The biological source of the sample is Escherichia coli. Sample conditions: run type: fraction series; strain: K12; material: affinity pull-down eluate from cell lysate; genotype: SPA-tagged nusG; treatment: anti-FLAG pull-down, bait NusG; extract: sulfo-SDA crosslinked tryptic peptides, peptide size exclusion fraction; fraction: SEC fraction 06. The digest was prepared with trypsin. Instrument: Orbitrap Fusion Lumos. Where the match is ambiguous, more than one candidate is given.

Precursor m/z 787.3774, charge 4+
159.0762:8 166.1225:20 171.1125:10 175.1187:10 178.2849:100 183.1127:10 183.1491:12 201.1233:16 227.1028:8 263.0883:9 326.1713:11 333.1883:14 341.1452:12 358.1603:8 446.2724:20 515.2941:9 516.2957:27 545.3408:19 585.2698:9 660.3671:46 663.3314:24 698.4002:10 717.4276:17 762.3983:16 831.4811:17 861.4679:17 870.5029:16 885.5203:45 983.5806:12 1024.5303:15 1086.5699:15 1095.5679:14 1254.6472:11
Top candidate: MMLTDSVSSVQIEDAASQSAAYVVM[+15.9949]PMRL, probable
Mods: oxidation on M25 | Backbone bonds with an ion: 7 of 28 | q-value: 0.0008 | Species: Escherichia coli | Neutral mass: 3145.480 Da
Interpreted peaks: 263.0883 b2 | 358.1603 b3-H2O | 516.2957 y4 | 663.3314 y5 | 698.4002 y6-CH4SO | 762.3983 y6 | 861.4679 y7 | 1024.5303 y8 | 1095.5679 y9